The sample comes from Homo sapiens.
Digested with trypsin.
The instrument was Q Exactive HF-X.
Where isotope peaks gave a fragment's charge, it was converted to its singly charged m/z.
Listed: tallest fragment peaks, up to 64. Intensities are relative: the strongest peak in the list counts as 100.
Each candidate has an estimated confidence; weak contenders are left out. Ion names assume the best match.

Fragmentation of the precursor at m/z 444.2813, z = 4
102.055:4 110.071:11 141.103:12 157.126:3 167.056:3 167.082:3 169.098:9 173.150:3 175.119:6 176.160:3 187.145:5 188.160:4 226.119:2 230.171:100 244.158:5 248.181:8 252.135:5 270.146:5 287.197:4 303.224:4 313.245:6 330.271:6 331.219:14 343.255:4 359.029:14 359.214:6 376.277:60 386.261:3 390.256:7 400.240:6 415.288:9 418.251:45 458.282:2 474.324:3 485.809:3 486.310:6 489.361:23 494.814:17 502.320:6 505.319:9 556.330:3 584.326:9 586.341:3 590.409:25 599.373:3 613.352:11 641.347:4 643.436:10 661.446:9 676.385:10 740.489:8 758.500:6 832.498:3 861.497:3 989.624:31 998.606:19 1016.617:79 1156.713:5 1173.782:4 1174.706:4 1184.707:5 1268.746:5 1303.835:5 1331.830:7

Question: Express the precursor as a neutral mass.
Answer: 1773.096 Da, calculated as (m/z − 1.00728) × 4.

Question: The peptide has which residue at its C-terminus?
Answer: K, that is, lysine.

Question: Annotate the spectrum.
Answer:
* 376.277 = y1
* 489.361 = y2
* 590.409 = y3
* 661.446 = y4
* 758.500 = y5
* 331.219 = b1
* 418.251 = b2
* 1016.617 = b6
* 1184.707 = b8
* 287.197 = y3-NH3++
* 643.436 = y4-H2O
* 740.489 = y5-H2O
* 400.240 = b2-H2O
* 584.326 = b4-H2O
* 641.347 = b5-H2O
* 998.606 = b6-H2O
* 303.224 = a1
* 390.256 = a2
* 1156.713 = a8
* 141.103 = internal PA-CO
* 169.098 = internal PA
* 252.135 = internal PAT-H2O
* 270.146 = internal PAT
* 415.288 = internal GK[+229.1629]
* 502.320 = internal SGK[+229.1629]
* 599.373 = internal PSGK[+229.1629]
* 230.171 = intact tag

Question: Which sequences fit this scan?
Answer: [+229.1629]-TSPSGK[+229.1629]PATLK[+229.1629] (almost certain, 99%)

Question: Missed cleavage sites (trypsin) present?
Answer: No site was missed.